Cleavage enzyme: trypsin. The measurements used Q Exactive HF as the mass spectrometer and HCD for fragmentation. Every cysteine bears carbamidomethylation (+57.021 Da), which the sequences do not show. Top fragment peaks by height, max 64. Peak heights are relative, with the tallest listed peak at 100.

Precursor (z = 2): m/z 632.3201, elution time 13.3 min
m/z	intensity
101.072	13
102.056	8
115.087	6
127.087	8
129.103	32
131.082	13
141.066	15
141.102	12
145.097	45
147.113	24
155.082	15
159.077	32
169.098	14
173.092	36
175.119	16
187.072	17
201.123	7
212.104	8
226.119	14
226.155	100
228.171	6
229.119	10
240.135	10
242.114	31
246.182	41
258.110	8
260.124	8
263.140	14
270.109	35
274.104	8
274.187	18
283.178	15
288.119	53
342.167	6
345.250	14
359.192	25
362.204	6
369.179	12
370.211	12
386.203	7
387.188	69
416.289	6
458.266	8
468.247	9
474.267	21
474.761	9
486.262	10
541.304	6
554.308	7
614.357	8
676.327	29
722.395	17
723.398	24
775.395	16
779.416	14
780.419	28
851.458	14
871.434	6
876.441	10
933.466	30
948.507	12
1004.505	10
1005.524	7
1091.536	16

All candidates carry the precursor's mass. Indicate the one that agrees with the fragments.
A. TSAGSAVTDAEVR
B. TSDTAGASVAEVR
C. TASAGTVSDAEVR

C fits best.

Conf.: near certain, 99%
Annotation:
E immonium 102.06
a2 145.10
b2-H2O 155.08
b2 173.09
y1 175.12
b3-H2O 242.11
b3 260.12
internal SDA 274.10
y2 274.19
y3-NH3 386.20
y4 474.27
y6 676.33
y7 775.40
y8 876.44
y9 933.47
y10 1004.51
y11 1091.54
Further peaks fit a co-eluting peptide: GEAGPAGPAGPAGPR, 2+, precursor 631.32. Ions: b2 187.07, b3 258.11, y6 554.31, y8 722.40, y9 779.42